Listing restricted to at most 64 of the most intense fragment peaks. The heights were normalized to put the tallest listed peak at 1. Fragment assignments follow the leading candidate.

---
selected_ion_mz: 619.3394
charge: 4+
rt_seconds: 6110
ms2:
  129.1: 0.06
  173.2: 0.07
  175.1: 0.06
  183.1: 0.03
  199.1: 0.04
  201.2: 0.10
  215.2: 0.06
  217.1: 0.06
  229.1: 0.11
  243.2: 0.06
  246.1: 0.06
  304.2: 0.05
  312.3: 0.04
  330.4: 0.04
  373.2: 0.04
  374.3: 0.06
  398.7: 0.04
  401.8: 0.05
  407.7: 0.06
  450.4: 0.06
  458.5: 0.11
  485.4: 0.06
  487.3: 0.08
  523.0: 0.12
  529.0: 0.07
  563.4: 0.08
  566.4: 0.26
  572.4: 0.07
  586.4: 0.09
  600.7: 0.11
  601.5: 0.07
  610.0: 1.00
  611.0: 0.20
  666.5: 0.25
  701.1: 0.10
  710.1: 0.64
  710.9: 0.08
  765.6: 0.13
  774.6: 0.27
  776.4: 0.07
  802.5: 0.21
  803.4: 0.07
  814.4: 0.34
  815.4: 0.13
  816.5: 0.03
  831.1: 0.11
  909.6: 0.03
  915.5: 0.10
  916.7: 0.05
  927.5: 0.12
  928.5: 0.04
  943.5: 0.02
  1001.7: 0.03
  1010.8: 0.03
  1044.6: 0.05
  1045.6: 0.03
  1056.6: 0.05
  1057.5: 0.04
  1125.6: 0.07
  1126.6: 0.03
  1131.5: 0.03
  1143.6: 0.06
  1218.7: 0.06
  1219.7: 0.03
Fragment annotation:
* 175.1 = y1+ +R
* 246.1 = y2+ +A
* 374.3 = y3+ +K
* 487.3 = y4+ +L
* 586.4 = y5+ +V
* 802.5 = y7+ +SE
* 401.8 = y7++
* 915.5 = y8+ +L
* 458.5 = y8++
* 1044.6 = y9+ +E
* 523.0 = y9++
* 1131.5 = y10+ +S
* 566.4 = y10++
* 1218.7 = y11+ +S
* 610.0 = y11++
* 666.5 = y12++ +L
* 710.1 = y13++ +S
* 774.6 = y14++ +E
* 831.1 = y15++ +L
* 229.1 = b2+ +LD
* 814.4 = b7+
* 407.7 = b7++
* 927.5 = b8+ +L
* 1056.6 = b9+ +E
* 1143.6 = b10+ +S
* 572.4 = b10++
* 701.1 = y13-H2O++
* 765.6 = y14-H2O++
* 1125.6 = b10-H2O+
* 201.2 = a2+
* 803.4 = y7+ isotope
* 815.4 = b7+ isotope
* 928.5 = b8+ isotope
* 1045.6 = y9+ isotope
* 1057.5 = b9+ isotope
* 1219.7 = y11+ isotope
Peptide call: LDVKQTELESLSSELSEVLKAR
Assignment confidence: confident, 99%
PTMs: none
Formula: C106H184N28O39
Error: +0.4 ppm
Bond coverage: 15 of 21
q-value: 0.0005
From protein: Golgin subfamily A member 4 (GOLGA4, Q13439)
Measured neutral mass: 2473.328 Da
Residues the ladder does not order: L1-D2, V3-E7, S16-E17

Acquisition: In terms of species, the sample is from Homo sapiens. Experimental condition: strain: MDA-MB-231; material: cell lysate; treatment: plated on fibrillar type I collagen; time: 90 min on collagen; extract: anti-GFP immunoprecipitation (GFP-Trap), on-bead digest. The protein sample was treated with trypsin for digestion. MS2 spectra: HCD, acquired on Orbitrap Fusion. Fragment m/z values are accurate only to about 0.5.